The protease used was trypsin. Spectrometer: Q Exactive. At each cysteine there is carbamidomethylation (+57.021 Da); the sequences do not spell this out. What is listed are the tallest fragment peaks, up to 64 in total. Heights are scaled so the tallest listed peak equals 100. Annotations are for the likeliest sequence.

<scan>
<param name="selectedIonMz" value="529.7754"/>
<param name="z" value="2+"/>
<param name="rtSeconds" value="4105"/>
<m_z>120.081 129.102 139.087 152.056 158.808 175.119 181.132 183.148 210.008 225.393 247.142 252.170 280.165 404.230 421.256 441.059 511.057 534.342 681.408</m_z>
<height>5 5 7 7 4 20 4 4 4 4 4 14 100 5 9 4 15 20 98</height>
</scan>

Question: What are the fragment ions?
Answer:
| m/z | ion |
|---|---|
| 175.12 | y1 +R |
| 421.26 | y3 +FV |
| 534.34 | y4 +I |
| 681.41 | y5 +F |
| 404.23 | y3-NH3 |
| 280.17 | b3-H3PO4 |
| 247.14 | int(FV) |
| 120.08 | immonium F |

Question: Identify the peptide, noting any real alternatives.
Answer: S[+79.9663]PLFIFVR
Confidence: high

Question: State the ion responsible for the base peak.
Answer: Ion b3-H3PO4 is the peak at m/z 280.165: the first 3 residues (SPL), charge 1+ after loss of phosphoric acid.

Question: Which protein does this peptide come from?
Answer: Bcl-2-like protein 11 (Bcl2l11, O54918), residues 73 to 80.

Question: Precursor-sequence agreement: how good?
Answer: The calculated m/z is 529.7754, so the error is +0.1 ppm.

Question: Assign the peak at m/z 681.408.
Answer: The peak at m/z 681.408 comes from y5, that is, the last 5 residues (FIFVR), charge 1+.